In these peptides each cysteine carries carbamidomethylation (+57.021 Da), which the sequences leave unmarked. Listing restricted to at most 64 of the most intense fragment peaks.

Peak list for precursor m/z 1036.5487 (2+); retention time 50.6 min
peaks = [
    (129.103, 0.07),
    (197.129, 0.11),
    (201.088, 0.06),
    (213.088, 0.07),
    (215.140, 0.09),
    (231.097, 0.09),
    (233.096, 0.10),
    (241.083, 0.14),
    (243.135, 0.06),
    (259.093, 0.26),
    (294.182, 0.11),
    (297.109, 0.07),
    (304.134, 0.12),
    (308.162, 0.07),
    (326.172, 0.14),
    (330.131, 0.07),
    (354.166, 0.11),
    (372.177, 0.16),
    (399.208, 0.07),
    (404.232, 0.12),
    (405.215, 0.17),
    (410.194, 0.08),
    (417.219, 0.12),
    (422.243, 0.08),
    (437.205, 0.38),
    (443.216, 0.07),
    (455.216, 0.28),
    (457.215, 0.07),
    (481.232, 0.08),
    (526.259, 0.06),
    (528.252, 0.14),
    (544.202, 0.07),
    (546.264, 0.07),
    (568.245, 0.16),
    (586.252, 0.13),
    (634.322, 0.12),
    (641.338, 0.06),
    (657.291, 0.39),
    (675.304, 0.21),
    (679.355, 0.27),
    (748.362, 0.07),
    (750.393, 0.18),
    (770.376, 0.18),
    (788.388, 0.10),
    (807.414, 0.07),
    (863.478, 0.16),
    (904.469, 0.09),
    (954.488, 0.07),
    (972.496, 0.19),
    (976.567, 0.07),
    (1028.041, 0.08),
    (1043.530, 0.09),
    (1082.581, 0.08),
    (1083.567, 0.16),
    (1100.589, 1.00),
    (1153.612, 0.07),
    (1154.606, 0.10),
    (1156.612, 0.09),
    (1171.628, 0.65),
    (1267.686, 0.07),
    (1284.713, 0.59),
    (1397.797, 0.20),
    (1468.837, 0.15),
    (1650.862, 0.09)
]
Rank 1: EELTMAILAPVRNPDQFK (prob. 0.99)
Mods: none; Error: +2.7 ppm; Cleavages seen: 12 of 17; Protein match: Nuclear valosin-containing protein-like (NVL, O15381); Organism: Homo sapiens; Precursor neutral mass: 2071.083 Da; Order not shown by the fragments: T4-M5, P10-V11, P14-D15, F17-K18
Fragment ions: 129.103 (y1-H2O), 197.129 (int PV), 213.088 (int PD), 215.140 (int LT), 231.097 (a2), 233.096 (int TM), 241.083 (b2-H2O), 243.135 (int EL), 259.093 (b2), 294.182 (y2), 304.134 (int TMA), 354.166 (b3-H2O), 372.177 (b3), 404.232 (y3-H2O), 405.215 (y3-NH3), 417.219 (int LTMA), 422.243 (y3), 455.216 (b4-H2O), 586.252 (b5-H2O), 634.322 (y5), 657.291 (b6-H2O), 675.304 (b6), 679.355 (int PVRNPD), 748.362 (y6), 770.376 (b7-H2O), 788.388 (b7), 904.469 (y7), 1028.041 (p-NH3++), 1082.581 (y9-H2O), 1083.567 (y9-NH3), 1100.589 (y9), 1153.612 (y10-H2O), 1154.606 (y10-NH3), 1171.628 (y10), 1267.686 (y11-NH3), 1284.713 (y11), 1397.797 (y12), 1468.837 (y13), 1650.862 (b15)

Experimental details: This one is from Homo sapiens. The peptides come from proteins digested with trypsin. Frag. method: HCD.